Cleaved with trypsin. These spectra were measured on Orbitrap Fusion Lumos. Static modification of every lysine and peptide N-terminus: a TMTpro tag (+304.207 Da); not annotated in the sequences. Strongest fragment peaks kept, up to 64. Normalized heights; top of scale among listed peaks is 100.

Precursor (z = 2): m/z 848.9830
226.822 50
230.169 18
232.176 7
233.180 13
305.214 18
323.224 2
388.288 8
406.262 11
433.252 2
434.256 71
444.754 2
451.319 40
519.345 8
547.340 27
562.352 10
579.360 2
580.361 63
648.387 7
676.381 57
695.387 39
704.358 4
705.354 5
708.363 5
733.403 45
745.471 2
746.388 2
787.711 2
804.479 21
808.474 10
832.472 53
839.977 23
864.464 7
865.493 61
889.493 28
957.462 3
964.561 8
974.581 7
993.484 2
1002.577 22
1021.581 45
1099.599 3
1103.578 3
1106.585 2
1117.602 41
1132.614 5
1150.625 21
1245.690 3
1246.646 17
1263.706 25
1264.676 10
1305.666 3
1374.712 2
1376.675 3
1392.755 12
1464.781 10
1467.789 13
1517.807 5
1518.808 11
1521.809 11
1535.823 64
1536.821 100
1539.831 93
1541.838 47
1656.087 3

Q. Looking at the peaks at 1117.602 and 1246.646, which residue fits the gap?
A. The gap is 129.044, which matches glutamate (E), residue mass 129.043.

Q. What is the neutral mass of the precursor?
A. Subtract 1.00728 from the m/z and multiply the result by 2: 1695.951 Da.

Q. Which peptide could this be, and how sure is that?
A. ELEGVGIDEK (prob. 99%)

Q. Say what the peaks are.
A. 305.214 = cleaved tag, 406.262 = a1+, 433.252 = y5++, 434.256 = b1+, 451.319 = y1+, 519.345 = a2+, 547.340 = b2+, 562.352 = y2-H2O+, 580.361 = y2+, 648.387 = a3+, 676.381 = b3+, 695.387 = y3+, 733.403 = b4+, 804.479 = a5+, 808.474 = y4+, 832.472 = b5+, 839.977 = p-H2O++, 865.493 = y5+, 889.493 = b6+, 964.561 = y6+, 974.581 = a7+, 1002.577 = b7+, 1021.581 = y7+, 1099.599 = b8-H2O+, 1117.602 = b8+, 1132.614 = y8-H2O+, 1150.625 = y8+, 1245.690 = y9-H2O+, 1246.646 = b9+, 1263.706 = y9+